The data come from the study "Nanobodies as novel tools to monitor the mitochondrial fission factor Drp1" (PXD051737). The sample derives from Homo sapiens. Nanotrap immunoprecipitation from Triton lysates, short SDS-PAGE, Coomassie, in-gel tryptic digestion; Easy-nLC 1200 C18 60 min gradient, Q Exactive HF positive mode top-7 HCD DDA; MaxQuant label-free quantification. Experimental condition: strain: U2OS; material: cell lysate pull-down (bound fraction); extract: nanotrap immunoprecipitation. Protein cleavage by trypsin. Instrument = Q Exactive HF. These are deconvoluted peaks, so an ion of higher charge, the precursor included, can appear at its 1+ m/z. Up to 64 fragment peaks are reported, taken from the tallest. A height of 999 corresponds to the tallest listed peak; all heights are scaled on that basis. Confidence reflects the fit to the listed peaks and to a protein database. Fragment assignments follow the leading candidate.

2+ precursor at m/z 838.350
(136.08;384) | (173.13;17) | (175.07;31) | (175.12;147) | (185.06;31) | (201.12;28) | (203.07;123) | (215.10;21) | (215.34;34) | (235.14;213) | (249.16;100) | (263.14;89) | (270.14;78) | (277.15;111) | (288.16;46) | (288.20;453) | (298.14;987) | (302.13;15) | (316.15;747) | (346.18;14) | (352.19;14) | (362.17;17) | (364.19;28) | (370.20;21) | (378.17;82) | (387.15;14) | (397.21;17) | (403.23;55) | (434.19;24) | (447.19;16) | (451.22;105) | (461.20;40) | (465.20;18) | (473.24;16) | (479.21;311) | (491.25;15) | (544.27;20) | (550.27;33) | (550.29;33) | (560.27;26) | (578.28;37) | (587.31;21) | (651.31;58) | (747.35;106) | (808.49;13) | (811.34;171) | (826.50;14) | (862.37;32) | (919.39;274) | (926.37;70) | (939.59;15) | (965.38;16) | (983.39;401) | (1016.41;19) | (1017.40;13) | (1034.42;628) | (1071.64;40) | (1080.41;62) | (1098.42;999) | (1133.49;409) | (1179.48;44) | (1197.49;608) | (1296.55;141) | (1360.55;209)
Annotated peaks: 175.12 (y1 +R), 288.20 (y2 +I), 403.23 (y3 +D), 550.27 (y4 +M[Oxidation]), 651.31 (y5 +T), 811.34 (y6 +C[Carbamidomethyl]), 926.37 (y7 +D), 983.39 (y8 +G), 1098.42 (y9 +D), 1197.49 (y10 +V), 1360.55 (y11 +Y), 203.07 (b2 +DS), 316.15 (b3 +L), 479.21 (b4 +Y), 578.28 (b5 +V), 587.31 (y5-CH4SO), 747.35 (y6-CH4SO), 862.37 (y7-CH4SO), 919.39 (y8-CH4SO), 965.38 (y8-H2O), 1034.42 (y9-CH4SO), 1080.41 (y9-H2O), 1133.49 (y10-CH4SO), 1179.48 (y10-H2O), 1296.55 (y11-CH4SO), 185.06 (b2-H2O), 298.14 (b3-H2O), 461.20 (b4-H2O), 560.27 (b5-H2O), 175.07 (a2), 288.16 (a3), 451.22 (a4), 550.29 (a5), 173.13 (int SL-CO), 201.12 (int SL), 215.10 (int VD), 235.14 (int YV-CO), 249.16 (int LY-CO), 263.14 (int YV), 277.15 (int LY), 346.18 (int SLY-H2O), 364.19 (int SLY), 378.17 (int YVD), 387.15 (int VDGD), 491.25 (int LYVD), 136.08 (imm(Y))
First choice: DSLYVDGDC[Carbamidomethyl]TM[Oxidation]DIR
Estimated confidence: very high
Calculated mass: 1674.6865 Da; Intensity explained: 95%; Bonds covered: 12 of 13; Protein match: Profilin-2 (PFN2, P35080); Residues: 76-89; Neutral mass: 1674.685 Da